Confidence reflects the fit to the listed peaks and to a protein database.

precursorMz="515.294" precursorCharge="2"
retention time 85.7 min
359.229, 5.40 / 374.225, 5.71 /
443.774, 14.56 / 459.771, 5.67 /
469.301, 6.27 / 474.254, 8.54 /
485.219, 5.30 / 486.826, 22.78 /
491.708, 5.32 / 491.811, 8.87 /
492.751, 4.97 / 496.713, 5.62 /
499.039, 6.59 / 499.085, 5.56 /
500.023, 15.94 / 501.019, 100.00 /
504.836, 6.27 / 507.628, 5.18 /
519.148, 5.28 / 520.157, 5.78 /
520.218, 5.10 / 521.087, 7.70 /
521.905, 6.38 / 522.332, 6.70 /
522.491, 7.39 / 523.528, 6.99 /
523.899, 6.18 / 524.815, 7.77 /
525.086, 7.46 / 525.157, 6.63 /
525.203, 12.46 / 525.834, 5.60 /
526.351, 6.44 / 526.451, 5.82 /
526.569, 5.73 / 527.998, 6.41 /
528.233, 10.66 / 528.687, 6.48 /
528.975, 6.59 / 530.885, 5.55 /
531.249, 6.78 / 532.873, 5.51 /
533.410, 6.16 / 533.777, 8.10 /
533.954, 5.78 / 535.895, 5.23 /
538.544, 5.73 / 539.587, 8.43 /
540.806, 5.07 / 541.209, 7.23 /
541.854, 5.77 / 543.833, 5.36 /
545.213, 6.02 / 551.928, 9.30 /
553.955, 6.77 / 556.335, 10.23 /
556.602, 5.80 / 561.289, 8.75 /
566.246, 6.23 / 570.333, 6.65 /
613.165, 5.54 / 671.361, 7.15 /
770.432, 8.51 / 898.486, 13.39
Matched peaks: 359.229 y3, 474.254 y4, 561.289 y5, 469.301 b4, 556.335 b5, 671.361 b6, 770.432 b7, 898.486 b8
Peptide candidates: {"IEILSDVQL": "90%"}
Modifications: none
Calculated monoisotopic mass: 1028.5754 Da
Matched intensity: 12%
Bonds covered: 5 of 8

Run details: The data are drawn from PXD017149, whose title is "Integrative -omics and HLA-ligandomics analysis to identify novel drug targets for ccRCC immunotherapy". The sample comes from Homo sapiens. Experimental condition: material: tumor tissue; clinical group: clear cell renal cell carcinoma; extract: HLA class I peptides (W6/32 immunoprecipitation). These peptides were analyzed without prior protease digestion. Instrument: LTQ Orbitrap (fragmentation by CID).